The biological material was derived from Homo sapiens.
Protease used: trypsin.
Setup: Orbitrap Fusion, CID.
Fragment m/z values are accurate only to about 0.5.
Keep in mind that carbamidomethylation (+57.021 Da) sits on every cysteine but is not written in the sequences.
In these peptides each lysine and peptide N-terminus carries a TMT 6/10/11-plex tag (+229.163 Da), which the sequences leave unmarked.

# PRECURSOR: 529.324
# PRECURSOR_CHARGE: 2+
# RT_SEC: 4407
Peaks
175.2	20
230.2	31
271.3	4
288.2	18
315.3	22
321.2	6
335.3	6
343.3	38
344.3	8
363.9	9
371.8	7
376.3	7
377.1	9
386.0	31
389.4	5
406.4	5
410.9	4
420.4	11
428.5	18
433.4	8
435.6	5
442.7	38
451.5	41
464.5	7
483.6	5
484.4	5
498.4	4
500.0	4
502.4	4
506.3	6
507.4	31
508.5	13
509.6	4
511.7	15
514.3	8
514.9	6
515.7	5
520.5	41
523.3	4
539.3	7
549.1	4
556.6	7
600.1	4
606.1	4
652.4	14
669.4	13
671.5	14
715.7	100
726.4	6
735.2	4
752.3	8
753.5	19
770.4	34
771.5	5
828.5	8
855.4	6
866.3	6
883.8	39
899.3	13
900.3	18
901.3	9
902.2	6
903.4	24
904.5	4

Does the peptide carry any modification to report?
None to report.

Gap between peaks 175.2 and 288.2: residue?
Spacing 113.0 -> leucine or isoleucine (L/I), residue mass 113.1.

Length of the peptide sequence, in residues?
Length: 7 residues.

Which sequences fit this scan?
{"LPCAVLR": "probable, 90%"}

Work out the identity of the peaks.
715.7 (y6), 520.5 (prec-H2O++), 883.8 (b6), 343.3 (b1), 770.4 (b5), 315.3 (a1), 175.2 (y1), 288.2 (y2), 671.5 (b4), 771.5 (b5 13C), 271.3 (y2-NH3)